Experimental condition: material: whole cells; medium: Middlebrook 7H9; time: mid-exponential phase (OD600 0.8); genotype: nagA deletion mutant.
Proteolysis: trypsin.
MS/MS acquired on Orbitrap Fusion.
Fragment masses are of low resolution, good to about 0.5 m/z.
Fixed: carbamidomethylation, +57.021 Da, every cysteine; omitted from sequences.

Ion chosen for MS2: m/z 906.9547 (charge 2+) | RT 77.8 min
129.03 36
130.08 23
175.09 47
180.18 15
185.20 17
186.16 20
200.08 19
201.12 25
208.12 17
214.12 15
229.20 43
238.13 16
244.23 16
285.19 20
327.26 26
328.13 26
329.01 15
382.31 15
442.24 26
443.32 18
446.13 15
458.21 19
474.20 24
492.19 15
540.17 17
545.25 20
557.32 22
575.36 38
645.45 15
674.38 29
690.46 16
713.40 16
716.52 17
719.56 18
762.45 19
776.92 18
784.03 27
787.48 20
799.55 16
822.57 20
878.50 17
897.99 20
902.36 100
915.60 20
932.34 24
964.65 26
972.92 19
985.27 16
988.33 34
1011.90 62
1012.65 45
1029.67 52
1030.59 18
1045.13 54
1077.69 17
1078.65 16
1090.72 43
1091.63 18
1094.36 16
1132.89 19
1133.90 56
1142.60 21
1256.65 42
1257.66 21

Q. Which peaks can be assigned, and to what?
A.
y1 +R	175.09
y5	575.36
y6 +V	674.38
y7 +L	787.48
y8 +Q	915.60
y9 +N	1029.67
y10 +I	1142.60
y11 +N	1256.65
b3 +NDP	327.26
b4 +M	458.21
b5 +V	557.32
b5-NH3	540.17
precursor-H2O++	897.99
y9 13C	1030.59
y11 13C	1257.66

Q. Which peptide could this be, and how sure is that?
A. NDPMVNINQLVANNTR, very high

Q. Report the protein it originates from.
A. Secreted antigen 85-C FbpC (fbpC, I7G354), residues 237 to 252 (shared; other genes: 1).

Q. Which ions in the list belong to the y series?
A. y1, y5, y6, y7, y8, y9, y10 and y11.

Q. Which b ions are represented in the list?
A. b3, b4 and b5.